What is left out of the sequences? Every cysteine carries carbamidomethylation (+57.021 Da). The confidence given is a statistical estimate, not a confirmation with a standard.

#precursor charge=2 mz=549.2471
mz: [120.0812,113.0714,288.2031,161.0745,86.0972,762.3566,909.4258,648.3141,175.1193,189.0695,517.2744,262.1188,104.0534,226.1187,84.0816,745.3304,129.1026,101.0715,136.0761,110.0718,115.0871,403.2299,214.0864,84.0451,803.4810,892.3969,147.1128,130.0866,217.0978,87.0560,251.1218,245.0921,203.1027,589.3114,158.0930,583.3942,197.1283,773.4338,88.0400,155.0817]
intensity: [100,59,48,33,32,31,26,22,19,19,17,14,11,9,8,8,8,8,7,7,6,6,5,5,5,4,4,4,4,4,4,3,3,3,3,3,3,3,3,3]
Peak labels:
y1 +R 175.1193
y2 +L 288.2031
y3 +D 403.2299
y4 +N 517.2744
y5 +M 648.3141
y6 +N 762.3566
y7 +F 909.4258
b2 +GM 189.0695
y1-NH3 158.0930
y6-NH3 745.3304
y7-NH3 892.3969
a2 161.0745
internal FN 262.1188
immonium L/I 86.0972
immonium N 87.0560
immonium D 88.0400
immonium M 104.0534
immonium F 120.0812
Candidates:
#1 GMFNMNDLR (confidence 99%)
Formula: C45H72N14O14S2; Theoretical neutral mass: 1096.4794 Da; Explained intensity: 71%; Backbone bonds with an ion: 7 of 8; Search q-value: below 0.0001; From protein: Signal recognition particle protein (ffh, A1B8V0); Position in protein: 327-335; Order not fixed by the main ion series: G1-M2

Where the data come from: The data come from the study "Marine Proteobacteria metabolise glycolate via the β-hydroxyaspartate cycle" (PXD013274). Sample species: Paracoccus denitrificans PD1222. Conditions of this sample: strain: PD1222; material: cells; time: mid-exponential phase; extract: SDS lysate, tryptic peptides (SP3). Digestion enzyme: trypsin. The instrument in this experiment was Q Exactive.